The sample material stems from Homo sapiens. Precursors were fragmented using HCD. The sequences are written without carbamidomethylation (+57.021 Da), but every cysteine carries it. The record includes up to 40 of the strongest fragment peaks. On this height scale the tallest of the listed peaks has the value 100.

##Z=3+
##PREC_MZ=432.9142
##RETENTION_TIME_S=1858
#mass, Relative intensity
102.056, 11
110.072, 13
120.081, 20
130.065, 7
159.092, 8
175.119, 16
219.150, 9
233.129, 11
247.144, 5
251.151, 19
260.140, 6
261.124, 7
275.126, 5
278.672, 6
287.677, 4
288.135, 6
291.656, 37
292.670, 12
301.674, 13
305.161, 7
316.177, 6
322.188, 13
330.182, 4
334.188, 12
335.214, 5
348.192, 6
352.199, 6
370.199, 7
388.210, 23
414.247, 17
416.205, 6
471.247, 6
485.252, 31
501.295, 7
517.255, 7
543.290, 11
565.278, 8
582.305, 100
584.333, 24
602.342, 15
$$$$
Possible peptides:
#1 LHHLTIPYFR (near certain)
PTMs: none; Formula: C63H93N17O13; Calculated monoisotopic mass: 1295.7139 Da; Matched intensity: 76%; Cleavages seen: 8 of 9; Protein: Alpha-1-antichymotrypsin (SERPINA3, P01011); Position in protein: 246-255; Protein's organism: Homo sapiens; Order taken from the database: L1-H2
What each peak is: 582.305 = y_4 | 291.656 = y_4^2 | 485.252 = y_3 | 584.333 = b_5-H2O | 388.210 = b_3 | 120.081 = imm(F) | 251.151 = b_2 | 175.119 = y_1 | 602.342 = b_5 | 110.072 = imm(H) | 322.188 = y_2 | 301.674 = b_5^2 | 292.670 = b_5-H2O^2 | 334.188 = internal HLT-H2O | 233.129 = internal PY-CO | 565.278 = y_4-NH3 | 261.124 = internal PY | 501.295 = b_4 | 305.161 = y_2-NH3 | 370.199 = b_3-H2O | 352.199 = internal HLT | 275.126 = internal HH